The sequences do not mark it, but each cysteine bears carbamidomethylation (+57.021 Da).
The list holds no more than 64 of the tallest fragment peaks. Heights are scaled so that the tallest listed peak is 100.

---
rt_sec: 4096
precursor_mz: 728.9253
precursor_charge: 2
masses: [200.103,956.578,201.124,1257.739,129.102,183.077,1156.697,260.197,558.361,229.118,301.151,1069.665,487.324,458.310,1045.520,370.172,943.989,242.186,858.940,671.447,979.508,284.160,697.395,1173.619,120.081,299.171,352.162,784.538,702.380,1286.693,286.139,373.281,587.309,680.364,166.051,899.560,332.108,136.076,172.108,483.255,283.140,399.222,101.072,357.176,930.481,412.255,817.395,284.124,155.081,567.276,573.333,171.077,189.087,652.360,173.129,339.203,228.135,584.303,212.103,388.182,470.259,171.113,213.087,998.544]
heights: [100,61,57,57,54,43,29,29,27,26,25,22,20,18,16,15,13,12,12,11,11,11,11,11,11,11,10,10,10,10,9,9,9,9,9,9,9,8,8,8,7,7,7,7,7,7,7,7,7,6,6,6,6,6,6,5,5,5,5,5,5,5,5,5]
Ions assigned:
- 260.197: y2
- 373.281: y3
- 487.324: y4
- 558.361: y5
- 671.447: y6
- 784.538: y7
- 899.560: y8
- 956.578: y9
- 1069.665: y10
- 1156.697: y11
- 1257.739: y12
- 200.103: b2
- 301.151: b3
- 388.182: b4
- 242.186: y2-H2O
- 183.077: b2-NH3
- 283.140: b3-H2O
- 284.124: b3-NH3
- 370.172: b4-H2O
- 483.255: b5-H2O
- 172.108: a2
- 171.077: TS-H2O internal
- 171.113: LG internal
- 173.129: SL-CO internal
- 189.087: TS internal
- 201.124: SL internal
- 228.135: NL internal
- 229.118: DL internal
- 286.139: LGD internal
- 299.171: LAN internal
- 399.222: LGDL internal
- 412.255: LLAN internal
- 101.072: imm Q
Proposed sequence: AQTSLGDLLANLKL (99%)
Modifications: none; Chemical formula: C64H113N17O21; Intensity explained: 68%; Bonds covered: 11 of 13; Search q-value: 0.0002; From protein: S1 RNA binding domain protein (ANACAC_00921, B0MBX8); Species: Anaerostipes caccae; Observed mass: 1455.836 Da; Order not shown by the fragments: A1-Q2, K13-L14

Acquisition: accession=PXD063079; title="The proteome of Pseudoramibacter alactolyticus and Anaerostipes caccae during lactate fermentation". The study's record names Anaerostipes caccae and Pseudoramibacter alactolyticus. Sample conditions: material: cells; time: mid-exponential phase. The proteins were cleaved with trypsin. Instrument: Q Exactive; fragmentation: HCD.